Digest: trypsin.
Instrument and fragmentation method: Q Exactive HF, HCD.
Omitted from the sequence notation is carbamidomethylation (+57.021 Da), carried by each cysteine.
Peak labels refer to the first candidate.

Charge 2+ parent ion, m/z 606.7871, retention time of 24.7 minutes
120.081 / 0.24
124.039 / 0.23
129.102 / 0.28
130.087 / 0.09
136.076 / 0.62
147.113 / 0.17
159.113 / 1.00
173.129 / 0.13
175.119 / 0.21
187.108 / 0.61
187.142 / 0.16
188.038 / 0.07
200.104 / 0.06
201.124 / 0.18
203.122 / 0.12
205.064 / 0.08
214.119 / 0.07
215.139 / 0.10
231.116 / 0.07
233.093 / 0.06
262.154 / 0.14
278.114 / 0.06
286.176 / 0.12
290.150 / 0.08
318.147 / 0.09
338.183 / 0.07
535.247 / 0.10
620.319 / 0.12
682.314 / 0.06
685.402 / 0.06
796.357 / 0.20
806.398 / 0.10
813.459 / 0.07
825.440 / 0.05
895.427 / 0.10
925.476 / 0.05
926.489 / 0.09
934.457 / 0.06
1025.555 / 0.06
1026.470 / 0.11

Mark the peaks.
y1 +R 175.12, y2 +S 262.15, y5 +GSE 535.25, y6 +F 682.31, y7 +N 796.36, y8 +V 895.43, y9 +M 1026.47, b2 +SV 187.11, b3 +M 318.15, a2 159.11, a3 290.15, VM-CO internal 203.12, VN internal 214.12, VM internal 231.12, immonium F 120.08

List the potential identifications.
- SVMVNFGSESR: very high

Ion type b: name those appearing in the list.
b2 and b3.

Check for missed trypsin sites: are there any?
No site was missed.

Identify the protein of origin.
Solute carrier family 15 member 1 (PEPT1, F1P0K5), residues 444 to 454; number of other genes with the same peptide: 1.